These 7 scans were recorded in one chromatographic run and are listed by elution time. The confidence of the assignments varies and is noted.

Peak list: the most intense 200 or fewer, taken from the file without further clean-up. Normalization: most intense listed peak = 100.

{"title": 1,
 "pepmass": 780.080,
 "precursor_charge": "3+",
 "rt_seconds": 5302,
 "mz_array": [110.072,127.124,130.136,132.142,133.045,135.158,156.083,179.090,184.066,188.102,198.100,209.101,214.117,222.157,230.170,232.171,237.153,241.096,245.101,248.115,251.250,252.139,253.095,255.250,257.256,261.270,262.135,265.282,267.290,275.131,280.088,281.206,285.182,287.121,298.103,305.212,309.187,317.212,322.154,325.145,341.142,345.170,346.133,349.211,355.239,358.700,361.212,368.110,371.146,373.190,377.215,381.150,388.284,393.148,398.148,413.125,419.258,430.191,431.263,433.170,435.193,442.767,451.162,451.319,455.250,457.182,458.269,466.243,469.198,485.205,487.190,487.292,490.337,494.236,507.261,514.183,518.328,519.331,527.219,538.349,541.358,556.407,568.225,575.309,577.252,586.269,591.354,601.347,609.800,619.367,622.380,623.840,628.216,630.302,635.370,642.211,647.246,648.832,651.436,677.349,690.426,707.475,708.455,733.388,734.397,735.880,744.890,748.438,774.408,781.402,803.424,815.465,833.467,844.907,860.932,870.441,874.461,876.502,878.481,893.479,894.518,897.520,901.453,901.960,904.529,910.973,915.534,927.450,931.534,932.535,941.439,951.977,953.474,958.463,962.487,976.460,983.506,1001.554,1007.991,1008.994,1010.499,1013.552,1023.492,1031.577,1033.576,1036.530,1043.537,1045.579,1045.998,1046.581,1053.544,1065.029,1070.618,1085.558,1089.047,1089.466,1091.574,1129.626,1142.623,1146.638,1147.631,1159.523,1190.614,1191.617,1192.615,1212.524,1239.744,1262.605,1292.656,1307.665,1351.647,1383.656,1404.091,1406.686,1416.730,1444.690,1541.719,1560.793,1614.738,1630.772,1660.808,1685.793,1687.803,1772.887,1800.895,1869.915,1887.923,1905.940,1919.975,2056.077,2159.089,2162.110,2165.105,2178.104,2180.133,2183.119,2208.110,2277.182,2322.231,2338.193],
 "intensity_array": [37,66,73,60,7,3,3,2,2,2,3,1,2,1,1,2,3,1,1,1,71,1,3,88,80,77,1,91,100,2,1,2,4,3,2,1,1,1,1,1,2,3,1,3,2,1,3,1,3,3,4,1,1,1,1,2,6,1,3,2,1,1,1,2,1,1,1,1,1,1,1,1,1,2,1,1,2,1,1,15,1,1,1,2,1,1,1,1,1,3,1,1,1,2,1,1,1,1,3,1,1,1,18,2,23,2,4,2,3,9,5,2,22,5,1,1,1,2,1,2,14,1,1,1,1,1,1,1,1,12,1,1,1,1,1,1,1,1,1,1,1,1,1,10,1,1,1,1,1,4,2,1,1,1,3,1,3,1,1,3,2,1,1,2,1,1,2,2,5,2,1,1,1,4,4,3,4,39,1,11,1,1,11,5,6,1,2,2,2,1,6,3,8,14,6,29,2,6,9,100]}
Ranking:
  [+304.2071]-NVTDVVNTC[+57.0215]HDAGISK[+304.2071] - secure, 99%
PTMs: a TMTpro tag on the N-terminus, carbamidomethylation on C9 and a TMTpro tag on K16 | Explained intensity: 32% | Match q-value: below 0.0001
Fragment assignments:
ion	m/z
imm(H)	110.072
reporter ion	127.124
reporter ion	130.136
reporter ion	132.142
reporter ion	135.158
tag ion	305.212
y3-H2O++	317.212
HDAG internal	381.150
C[+57.0215]HD internal	413.125
b1	419.258
y1	451.319
a2	490.337
b2	518.328
b2 13C	519.331
y2	538.349
b3	619.367
y3	651.436
y4	708.455
b4	734.397
prec-NH3+++	774.408
b5-H2O	815.465
b5	833.467
y6-H2O	876.502
y6	894.518
y14++	910.973
b6	932.535
y15-NH3++	951.977
y7-H2O	1013.552
y7	1031.577
b7	1046.581
b8-H2O	1129.626
y8	1191.617
y8 13C	1192.615
y9	1292.656
b9	1307.665
y10	1406.686
b10	1444.690
b11-H2O	1541.719
b12	1630.772
b13	1687.803
a14	1772.887
b14	1800.895
b15-H2O	1869.915
b15	1887.923
y15	1919.975

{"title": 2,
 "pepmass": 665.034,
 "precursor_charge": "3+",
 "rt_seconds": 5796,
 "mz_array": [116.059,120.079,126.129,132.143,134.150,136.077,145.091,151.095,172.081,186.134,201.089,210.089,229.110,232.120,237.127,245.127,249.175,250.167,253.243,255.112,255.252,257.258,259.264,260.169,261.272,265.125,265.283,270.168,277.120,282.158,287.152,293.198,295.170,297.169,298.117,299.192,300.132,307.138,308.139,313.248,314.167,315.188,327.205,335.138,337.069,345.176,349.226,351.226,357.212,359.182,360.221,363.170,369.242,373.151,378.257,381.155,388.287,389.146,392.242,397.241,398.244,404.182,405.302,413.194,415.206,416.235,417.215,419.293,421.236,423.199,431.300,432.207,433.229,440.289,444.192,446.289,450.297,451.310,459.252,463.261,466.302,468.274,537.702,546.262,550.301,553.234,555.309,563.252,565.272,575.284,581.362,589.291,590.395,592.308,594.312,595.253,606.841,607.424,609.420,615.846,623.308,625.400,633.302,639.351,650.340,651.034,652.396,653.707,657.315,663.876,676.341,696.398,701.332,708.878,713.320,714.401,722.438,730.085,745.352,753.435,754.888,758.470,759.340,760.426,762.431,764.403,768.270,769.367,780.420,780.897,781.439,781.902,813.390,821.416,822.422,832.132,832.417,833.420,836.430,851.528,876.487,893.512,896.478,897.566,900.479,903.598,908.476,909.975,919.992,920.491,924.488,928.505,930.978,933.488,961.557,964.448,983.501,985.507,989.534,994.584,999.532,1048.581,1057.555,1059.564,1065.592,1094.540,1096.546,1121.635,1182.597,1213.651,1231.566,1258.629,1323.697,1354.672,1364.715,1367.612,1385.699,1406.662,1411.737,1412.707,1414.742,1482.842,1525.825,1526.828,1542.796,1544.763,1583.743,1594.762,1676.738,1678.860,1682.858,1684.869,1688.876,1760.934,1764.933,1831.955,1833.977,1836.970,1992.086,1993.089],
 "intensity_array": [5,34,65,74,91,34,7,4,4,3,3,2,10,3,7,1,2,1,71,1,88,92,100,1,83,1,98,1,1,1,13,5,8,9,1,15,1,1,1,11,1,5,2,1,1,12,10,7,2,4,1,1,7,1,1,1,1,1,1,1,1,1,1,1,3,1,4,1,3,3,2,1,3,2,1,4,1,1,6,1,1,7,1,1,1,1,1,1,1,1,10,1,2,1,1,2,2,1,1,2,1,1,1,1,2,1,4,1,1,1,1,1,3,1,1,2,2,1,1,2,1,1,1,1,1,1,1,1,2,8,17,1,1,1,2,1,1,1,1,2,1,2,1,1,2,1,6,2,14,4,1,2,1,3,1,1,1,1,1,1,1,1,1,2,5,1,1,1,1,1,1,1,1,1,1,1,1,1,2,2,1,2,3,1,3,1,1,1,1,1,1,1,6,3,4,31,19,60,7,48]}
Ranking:
  [+304.2071]-YLAEFATGNDRK[+304.2071] - probable, 90%
PTMs: a TMTpro tag on the N-terminus and a TMTpro tag on K12 | Explained intensity: 29% | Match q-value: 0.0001
Fragment assignments:
ion	m/z
imm(F)	120.079
reporter ion	126.129
reporter ion	132.143
reporter ion	134.150
imm(Y)	136.077
a1	440.289
y1	451.310
b1	468.274
b2	581.362
y2-NH3	590.395
y8++	606.841
y2	607.424
b3	652.396
y3	722.438
y11-NH3++	754.888
b4	781.439
y5-NH3	876.487
y5	893.512
b5	928.505
b6	999.532
y7-NH3	1048.581
y7	1065.592
y9-H2O	1323.697
y11	1525.825
y11 13C	1526.828
b11	1542.796
prec	1993.089

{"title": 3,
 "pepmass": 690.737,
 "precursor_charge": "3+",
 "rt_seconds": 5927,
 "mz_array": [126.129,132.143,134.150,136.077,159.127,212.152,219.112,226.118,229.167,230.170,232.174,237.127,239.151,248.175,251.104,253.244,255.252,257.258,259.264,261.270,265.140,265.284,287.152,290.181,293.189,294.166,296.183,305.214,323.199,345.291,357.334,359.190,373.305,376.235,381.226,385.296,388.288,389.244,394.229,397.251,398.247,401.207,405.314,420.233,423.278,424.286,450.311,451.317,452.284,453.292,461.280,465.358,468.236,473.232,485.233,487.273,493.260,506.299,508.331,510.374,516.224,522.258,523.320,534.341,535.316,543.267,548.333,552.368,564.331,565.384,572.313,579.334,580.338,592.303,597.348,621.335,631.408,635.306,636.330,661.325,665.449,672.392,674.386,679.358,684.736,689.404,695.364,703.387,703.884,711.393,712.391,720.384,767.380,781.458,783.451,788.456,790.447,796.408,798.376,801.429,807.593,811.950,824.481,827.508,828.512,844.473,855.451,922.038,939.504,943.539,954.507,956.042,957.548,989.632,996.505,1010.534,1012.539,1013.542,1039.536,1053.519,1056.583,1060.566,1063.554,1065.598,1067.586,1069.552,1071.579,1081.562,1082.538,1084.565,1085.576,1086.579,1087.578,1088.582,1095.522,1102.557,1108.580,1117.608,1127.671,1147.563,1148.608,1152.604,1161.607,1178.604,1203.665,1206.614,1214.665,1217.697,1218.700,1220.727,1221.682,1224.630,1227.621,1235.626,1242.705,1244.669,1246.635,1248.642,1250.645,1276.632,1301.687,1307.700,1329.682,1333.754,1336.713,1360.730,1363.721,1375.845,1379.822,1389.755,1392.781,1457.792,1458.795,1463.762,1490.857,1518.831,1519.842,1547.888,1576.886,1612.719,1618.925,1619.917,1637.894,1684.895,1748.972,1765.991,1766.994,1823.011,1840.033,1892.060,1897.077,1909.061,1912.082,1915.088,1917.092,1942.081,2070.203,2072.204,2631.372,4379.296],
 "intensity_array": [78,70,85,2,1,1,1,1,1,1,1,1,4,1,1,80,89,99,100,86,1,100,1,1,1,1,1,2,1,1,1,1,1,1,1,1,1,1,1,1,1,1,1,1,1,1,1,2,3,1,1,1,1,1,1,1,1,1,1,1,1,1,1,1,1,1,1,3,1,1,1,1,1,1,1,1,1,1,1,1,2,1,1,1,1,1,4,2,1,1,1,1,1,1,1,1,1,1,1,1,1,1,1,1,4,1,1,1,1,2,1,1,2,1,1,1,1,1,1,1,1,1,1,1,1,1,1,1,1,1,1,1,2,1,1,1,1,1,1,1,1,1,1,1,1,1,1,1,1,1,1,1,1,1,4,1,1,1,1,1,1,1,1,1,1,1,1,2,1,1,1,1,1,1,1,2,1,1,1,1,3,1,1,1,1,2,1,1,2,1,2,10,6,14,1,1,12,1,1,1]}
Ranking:
  [+304.2071]-FAGDK[+304.2071]DYLTK[+304.2071] - probable, 90%
PTMs: a TMTpro tag on the N-terminus, a TMTpro tag on K5 and a TMTpro tag on K10 | Explained intensity: 31% | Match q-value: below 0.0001
Fragment assignments:
ion	m/z
reporter ion	126.129
reporter ion	132.143
reporter ion	134.150
imm(Y)	136.077
tag ion	305.214
a1	424.286
y1	451.317
b1	452.284
b2	523.320
y2	552.368
b5++	564.331
b3	580.338
y3	665.449
prec-H2O+++	684.736
b4	695.364
b7++	703.387
b7++ 13C	703.884
b9-H2O++	801.429
y4	828.512
y5	943.539
b5	1127.671
b6	1242.705
y6	1375.845
y7	1490.857
b8	1518.831
b8 13C	1519.842
y8	1547.888
y9	1618.925
y9 13C	1619.917
prec	2070.203

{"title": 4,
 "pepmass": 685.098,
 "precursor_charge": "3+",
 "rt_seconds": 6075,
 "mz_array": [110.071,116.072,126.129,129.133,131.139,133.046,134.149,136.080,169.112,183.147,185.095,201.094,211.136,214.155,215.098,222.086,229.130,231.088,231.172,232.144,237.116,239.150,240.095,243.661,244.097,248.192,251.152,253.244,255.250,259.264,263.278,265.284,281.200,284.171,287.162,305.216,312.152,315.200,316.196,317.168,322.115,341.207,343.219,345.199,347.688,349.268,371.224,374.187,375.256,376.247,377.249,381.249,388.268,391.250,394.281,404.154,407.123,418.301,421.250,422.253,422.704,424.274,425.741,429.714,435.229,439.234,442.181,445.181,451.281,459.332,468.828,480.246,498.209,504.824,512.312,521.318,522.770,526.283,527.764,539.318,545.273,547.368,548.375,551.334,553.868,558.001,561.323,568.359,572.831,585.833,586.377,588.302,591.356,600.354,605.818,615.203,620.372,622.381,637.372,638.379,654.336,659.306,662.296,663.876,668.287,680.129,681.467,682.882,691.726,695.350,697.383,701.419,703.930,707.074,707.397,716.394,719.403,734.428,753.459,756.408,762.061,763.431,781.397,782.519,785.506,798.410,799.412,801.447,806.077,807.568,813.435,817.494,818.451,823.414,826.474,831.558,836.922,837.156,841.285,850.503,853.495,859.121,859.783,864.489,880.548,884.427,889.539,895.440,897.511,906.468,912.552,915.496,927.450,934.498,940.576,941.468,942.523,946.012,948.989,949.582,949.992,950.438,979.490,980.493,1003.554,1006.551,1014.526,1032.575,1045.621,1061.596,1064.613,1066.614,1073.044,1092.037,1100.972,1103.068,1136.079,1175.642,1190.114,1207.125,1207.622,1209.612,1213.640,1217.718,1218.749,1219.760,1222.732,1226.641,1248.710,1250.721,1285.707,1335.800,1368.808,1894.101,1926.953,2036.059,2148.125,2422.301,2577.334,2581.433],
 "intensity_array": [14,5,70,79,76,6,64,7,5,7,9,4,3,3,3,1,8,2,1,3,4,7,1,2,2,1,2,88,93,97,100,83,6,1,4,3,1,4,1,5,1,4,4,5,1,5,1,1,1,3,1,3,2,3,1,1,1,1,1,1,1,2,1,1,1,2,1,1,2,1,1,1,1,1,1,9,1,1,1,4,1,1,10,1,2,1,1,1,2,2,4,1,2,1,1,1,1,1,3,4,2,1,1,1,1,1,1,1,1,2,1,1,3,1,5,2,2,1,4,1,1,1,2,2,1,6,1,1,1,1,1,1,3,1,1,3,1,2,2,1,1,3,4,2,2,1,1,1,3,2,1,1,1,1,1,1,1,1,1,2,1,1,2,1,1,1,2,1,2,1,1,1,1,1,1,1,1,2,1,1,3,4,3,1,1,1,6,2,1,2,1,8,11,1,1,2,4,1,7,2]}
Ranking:
  [+304.2071]-VK[+304.2071]GDVDLAVPK[+304.2071] - favoured, 80%
Fragment assignments:
ion	m/z
reporter ion	126.129
reporter ion	129.133
reporter ion	131.139
reporter ion	134.149
tag ion	305.216
b4++	504.824
y2	548.375
y9-H2O++	600.354
b8++	703.930
b9++	753.459
y5	831.558
y9	1217.718
b6	1222.732
b7	1335.800

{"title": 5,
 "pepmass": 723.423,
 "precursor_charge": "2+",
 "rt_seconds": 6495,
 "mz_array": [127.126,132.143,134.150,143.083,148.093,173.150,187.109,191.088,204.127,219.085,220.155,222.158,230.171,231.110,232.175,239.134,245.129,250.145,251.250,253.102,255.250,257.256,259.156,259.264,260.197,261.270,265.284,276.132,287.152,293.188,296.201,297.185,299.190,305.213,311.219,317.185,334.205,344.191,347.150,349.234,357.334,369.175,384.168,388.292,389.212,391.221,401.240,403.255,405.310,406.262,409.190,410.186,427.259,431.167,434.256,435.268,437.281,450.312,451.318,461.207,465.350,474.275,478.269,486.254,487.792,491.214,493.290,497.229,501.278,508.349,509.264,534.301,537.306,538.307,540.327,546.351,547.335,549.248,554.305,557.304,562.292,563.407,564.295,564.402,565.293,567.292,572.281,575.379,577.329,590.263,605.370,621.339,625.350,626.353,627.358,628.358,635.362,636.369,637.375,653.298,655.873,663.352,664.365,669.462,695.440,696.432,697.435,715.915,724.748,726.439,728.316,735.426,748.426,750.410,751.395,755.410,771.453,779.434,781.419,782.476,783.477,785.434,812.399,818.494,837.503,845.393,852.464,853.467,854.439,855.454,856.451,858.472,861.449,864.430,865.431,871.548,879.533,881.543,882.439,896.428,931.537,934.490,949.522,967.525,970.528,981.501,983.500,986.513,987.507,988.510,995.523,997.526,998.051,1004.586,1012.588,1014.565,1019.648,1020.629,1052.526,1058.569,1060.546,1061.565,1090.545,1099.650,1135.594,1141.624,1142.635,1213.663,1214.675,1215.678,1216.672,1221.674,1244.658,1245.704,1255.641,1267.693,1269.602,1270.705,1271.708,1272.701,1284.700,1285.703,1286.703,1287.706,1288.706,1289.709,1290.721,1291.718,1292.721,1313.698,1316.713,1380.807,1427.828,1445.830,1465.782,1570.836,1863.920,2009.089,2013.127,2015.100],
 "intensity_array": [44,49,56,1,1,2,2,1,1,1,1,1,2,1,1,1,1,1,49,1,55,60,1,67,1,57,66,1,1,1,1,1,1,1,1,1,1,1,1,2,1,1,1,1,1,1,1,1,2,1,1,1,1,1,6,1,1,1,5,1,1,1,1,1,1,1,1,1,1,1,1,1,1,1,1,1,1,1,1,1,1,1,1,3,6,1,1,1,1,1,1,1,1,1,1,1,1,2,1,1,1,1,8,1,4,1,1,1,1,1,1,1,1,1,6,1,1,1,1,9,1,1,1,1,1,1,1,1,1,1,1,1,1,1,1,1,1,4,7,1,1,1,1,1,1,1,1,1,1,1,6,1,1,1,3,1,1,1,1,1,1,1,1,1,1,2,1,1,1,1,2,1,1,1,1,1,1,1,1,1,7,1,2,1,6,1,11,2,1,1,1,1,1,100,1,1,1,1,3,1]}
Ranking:
  [+304.2071]-EMVSMLK[+304.2071] - probable, 90%
PTMs: a TMTpro tag on the N-terminus and a TMTpro tag on K7 | Explained intensity: 41% | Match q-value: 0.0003
Fragment assignments:
ion	m/z
reporter ion	127.126
reporter ion	132.143
reporter ion	134.150
tag ion	305.213
a1	406.262
b1	434.256
y1	451.318
a2	537.306
a2 13C	538.307
y2	564.402
b2	565.293
a3	636.369
a3 13C	637.375
b3	664.365
y3	695.440
b4	751.395
y4	782.476
y4 13C	783.477
a5	854.439
b5-H2O	864.430
b5-H2O 13C	865.431
y5	881.543
b5	882.439
a6	967.525
b6	995.523
y6	1012.588
prec	1445.830

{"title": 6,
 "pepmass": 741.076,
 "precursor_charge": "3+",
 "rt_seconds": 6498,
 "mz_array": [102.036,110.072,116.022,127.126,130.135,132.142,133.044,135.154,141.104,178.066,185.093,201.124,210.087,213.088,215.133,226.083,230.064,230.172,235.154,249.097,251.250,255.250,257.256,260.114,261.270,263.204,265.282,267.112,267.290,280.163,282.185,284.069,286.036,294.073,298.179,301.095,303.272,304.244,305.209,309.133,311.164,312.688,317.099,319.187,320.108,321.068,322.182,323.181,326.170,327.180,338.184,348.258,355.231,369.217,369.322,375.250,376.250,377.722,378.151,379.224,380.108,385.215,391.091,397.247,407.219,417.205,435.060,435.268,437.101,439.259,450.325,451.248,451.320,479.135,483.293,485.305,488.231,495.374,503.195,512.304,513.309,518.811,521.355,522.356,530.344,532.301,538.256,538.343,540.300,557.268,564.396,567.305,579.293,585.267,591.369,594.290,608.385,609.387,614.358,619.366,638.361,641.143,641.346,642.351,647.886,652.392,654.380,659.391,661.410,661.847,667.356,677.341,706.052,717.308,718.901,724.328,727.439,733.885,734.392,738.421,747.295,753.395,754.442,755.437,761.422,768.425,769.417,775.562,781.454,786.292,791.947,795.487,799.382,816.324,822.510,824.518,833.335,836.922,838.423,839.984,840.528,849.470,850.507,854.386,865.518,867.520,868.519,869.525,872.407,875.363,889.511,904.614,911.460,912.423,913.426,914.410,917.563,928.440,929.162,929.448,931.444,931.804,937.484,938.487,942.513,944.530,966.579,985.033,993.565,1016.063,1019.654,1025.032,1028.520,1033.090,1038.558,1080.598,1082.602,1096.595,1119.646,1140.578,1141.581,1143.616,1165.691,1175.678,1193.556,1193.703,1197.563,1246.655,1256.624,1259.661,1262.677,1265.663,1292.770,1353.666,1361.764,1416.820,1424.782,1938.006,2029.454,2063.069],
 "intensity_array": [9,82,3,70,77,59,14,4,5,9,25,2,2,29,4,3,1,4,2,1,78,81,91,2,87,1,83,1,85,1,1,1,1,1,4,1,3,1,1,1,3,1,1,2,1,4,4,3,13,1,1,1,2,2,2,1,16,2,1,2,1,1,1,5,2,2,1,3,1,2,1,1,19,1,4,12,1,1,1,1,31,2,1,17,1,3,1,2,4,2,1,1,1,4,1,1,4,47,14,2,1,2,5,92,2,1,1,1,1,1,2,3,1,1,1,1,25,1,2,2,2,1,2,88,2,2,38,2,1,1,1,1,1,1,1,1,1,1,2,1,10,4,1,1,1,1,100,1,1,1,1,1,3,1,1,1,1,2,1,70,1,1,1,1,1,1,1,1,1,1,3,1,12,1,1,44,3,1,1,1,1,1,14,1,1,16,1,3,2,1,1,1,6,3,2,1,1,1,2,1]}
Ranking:
  [+304.2071]-AHEILPDLVC[+57.0215]C[+57.0215]SAK[+304.2071] - probable, 90%
PTMs: a TMTpro tag on the N-terminus, carbamidomethylation on C10, carbamidomethylation on C11 and a TMTpro tag on K14 | Explained intensity: 57% | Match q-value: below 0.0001
Fragment assignments:
ion	m/z
imm(H)	110.072
reporter ion	127.126
reporter ion	130.135
reporter ion	132.142
imm(C(cam))	133.044
reporter ion	135.154
PD-CO internal	185.093
PD internal	213.088
C[+57.0215]C[+57.0215] internal	321.068
LPD internal	326.170
a1	348.258
b4-H2O++	369.217
b1	376.250
y4++	385.215
y1	451.320
C[+57.0215]C[+57.0215]SA internal	479.135
b6++	483.293
b2	513.309
y2	522.356
PDLVC[+57.0215] internal	585.267
y3	609.387
a3	614.358
b3	642.351
y9++	677.341
a4	727.439
y10++	733.885
b4	755.437
y4	769.417
a5	840.528
b5-H2O	850.507
b5	868.519
b5 13C	869.525
y5-NH3	912.423
y5	929.448
y6	1028.520
b7	1080.598
b8-H2O	1175.678
y8	1256.624
y9	1353.666

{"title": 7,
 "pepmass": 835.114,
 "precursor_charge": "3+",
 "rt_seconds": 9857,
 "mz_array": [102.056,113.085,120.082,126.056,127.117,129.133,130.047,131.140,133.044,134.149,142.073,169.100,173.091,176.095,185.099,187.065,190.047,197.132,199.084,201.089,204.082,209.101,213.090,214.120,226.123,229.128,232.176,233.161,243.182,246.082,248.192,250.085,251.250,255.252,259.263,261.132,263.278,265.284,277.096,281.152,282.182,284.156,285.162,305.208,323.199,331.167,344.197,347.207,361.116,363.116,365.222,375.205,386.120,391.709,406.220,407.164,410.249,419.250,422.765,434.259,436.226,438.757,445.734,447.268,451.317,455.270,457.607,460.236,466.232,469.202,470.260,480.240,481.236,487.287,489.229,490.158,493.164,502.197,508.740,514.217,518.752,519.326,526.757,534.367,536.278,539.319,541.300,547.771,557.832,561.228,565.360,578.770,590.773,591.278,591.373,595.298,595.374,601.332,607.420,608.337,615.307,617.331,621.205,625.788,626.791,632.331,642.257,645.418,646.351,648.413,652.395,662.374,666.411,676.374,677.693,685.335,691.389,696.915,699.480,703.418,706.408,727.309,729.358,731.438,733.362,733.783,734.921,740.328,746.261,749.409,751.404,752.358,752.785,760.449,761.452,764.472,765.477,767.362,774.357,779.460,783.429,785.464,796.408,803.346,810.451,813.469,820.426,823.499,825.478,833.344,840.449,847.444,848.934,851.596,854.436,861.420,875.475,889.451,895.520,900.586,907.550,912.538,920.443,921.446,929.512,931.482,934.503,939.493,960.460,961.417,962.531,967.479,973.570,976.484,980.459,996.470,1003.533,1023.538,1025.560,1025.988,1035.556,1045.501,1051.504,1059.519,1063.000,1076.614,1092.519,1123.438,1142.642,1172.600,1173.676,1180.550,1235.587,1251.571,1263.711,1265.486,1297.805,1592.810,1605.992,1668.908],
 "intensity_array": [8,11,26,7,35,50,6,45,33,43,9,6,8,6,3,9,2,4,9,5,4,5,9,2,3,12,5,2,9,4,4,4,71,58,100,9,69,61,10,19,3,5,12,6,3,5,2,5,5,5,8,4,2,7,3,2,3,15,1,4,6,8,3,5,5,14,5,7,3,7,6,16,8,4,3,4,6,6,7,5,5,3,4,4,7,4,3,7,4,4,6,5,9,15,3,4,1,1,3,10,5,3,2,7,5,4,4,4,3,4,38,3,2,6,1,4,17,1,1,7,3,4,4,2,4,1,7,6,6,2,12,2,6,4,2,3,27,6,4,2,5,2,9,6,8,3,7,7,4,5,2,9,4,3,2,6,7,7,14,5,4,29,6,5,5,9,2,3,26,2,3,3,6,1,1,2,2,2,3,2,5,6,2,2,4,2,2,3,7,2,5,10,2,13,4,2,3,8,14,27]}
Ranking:
  [+304.2071]-SGLEEC[+57.0215]AEALNLFLSNK[+304.2071] - secure, 99%
PTMs: a TMTpro tag on the N-terminus, carbamidomethylation on C6 and a TMTpro tag on K17 | Explained intensity: 20% | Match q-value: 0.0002
Fragment assignments:
ion	m/z
imm(F)	120.082
reporter ion	129.133
reporter ion	131.140
reporter ion	134.149
y1	451.317
y2	565.360
y3	652.395
b4	691.389
y4	765.477
b5	820.426
y5-NH3	895.520
y5	912.538
b6	980.459
b7	1051.504
b8	1180.550
b9	1251.571

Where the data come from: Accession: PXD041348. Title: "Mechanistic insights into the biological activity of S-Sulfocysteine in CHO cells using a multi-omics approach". The sample was taken from Cricetulus griseus. Digestion protease: trypsin. Acquired on timsTOF Pro.